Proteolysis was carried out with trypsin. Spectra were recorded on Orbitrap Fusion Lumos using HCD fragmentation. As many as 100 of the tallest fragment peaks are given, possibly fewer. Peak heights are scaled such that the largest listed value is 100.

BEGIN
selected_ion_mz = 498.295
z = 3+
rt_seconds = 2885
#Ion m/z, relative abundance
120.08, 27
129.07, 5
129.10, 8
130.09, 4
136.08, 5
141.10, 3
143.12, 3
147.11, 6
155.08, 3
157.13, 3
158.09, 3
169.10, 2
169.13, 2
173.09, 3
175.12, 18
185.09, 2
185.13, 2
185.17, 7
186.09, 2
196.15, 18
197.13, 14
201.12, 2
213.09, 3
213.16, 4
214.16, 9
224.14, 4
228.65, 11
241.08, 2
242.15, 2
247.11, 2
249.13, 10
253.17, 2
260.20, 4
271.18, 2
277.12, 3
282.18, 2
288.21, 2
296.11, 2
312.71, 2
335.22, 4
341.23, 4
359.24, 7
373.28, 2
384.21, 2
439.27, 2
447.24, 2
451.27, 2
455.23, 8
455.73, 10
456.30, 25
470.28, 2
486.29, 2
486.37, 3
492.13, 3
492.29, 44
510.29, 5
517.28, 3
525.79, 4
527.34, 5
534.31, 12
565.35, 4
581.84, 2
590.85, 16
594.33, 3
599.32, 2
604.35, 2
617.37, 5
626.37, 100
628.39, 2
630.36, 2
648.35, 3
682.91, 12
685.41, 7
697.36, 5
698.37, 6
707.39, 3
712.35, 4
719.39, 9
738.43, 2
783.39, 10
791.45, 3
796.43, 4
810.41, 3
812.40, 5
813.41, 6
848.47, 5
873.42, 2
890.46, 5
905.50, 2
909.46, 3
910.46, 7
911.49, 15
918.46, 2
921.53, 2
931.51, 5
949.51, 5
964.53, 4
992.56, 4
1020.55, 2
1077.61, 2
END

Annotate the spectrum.
y1 +R at 175.12; y2 +L at 288.21; y3 +A at 359.24; y4 +P at 456.30; y4 2+ at 228.65; y5 +A at 527.34; y6 +T at 628.39; y7 +G at 685.41; y10 2+ +RPE at 534.31; y11 2+ +L at 590.85; y12 2+ +A at 626.37; y13 2+ +I at 682.91; b2 +QI at 242.15; y1-NH3 at 158.09; y2-NH3 at 271.18; y3-H2O at 341.23; y4-NH3 at 439.27; y10-NH3 2+ at 525.79; y11-H2O 2+ at 581.84; y12-H2O 2+ at 617.37; b2-H2O at 224.14; b5-NH3 at 565.35; b7-NH3 at 791.45; b8-NH3 at 848.47; b9-NH3 at 949.51; b10-NH3 at 1020.55; b10-H2O 2+ at 510.29; b12-H2O 2+ at 594.33; a2 at 214.16; prec-H2O 3+ at 492.29; internal AP-CO at 141.10; internal TA-H2O at 155.08; internal IA-CO at 157.13; internal AP at 169.10; internal TA at 173.09; internal IA at 185.13; internal PAL at 282.18

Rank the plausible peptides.
QIALRPEGTAPALR
Estimated probability: 99%

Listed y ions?
y1, y2, y3, y4, y5, y6, y7, y10, y11, y12 and y13.

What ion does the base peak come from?
The ion at m/z 626.37 is y12 2+, corresponding to the last 12 residues (ALRPEGTAPALR), charge 2+.

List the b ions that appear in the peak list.
b2.